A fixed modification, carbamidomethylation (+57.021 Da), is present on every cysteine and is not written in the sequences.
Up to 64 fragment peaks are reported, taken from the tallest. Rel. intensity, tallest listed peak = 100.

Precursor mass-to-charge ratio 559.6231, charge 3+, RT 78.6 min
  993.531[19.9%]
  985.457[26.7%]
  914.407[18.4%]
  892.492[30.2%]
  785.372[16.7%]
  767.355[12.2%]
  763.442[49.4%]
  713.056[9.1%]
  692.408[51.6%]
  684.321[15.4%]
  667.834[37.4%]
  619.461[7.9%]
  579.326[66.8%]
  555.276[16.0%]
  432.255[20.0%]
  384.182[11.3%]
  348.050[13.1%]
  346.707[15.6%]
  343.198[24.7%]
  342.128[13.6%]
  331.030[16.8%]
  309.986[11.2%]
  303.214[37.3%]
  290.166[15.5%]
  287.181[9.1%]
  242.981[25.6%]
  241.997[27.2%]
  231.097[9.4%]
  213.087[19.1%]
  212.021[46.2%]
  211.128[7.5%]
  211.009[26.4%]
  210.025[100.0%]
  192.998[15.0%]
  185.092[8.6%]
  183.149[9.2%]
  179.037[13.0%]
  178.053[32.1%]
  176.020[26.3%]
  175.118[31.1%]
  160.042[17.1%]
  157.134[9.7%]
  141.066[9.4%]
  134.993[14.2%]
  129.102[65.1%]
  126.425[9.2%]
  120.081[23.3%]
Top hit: KVDPDETEALFEKR
Confidence in the match: 0.99
Competing matches: none found
Monoisotopic mass: 1675.8417 Da; Cleavages seen: 10 of 13; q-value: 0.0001; Precursor neutral mass: 1675.847 Da; Order not fixed by the main ion series: K1-D3, P4-D5
Peak assignments:
  993.531[19.9%] = y8+
  985.457[26.7%] = b9+
  914.407[18.4%] = b8+
  892.492[30.2%] = y7+
  785.372[16.7%] = b7+
  767.355[12.2%] = b7-H2O+
  763.442[49.4%] = y6+
  713.056[9.1%] = ?
  692.408[51.6%] = y5+
  684.321[15.4%] = b6+
  667.834[37.4%] = y11++
  619.461[7.9%] = ?
  579.326[66.8%] = y4+
  555.276[16.0%] = b5+
  432.255[20.0%] = y3+
  384.182[11.3%] = b7-H2O++
  348.050[13.1%] = ?
  346.707[15.6%] = y5++
  343.198[24.7%] = b3+
  342.128[13.6%] = int PDE
  331.030[16.8%] = ?
  309.986[11.2%] = ?
  303.214[37.3%] = y2+
  290.166[15.5%] = y4++
  287.181[9.1%] = ?
  242.981[25.6%] = ?
  241.997[27.2%] = ?
  231.097[9.4%] = int ET
  213.087[19.1%] = int DP
  212.021[46.2%] = ?
  211.128[7.5%] = ?
  211.009[26.4%] = ?
  210.025[100.0%] = ?
  192.998[15.0%] = ?
  185.092[8.6%] = int DP-CO
  183.149[9.2%] = ?
  179.037[13.0%] = ?
  178.053[32.1%] = ?
  176.020[26.3%] = ?
  175.118[31.1%] = y1+
  160.042[17.1%] = ?
  157.134[9.7%] = ?
  141.066[9.4%] = ?
  134.993[14.2%] = ?
  129.102[65.1%] = ?
  126.425[9.2%] = ?
  120.081[23.3%] = immonium F

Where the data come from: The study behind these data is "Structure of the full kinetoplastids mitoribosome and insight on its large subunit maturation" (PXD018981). Species listed for the study: Leishmania tarentolae and Trypanosoma cruzi cruzi. Peptides were produced with trypsin as the protease. The spectra were recorded on Q Exactive.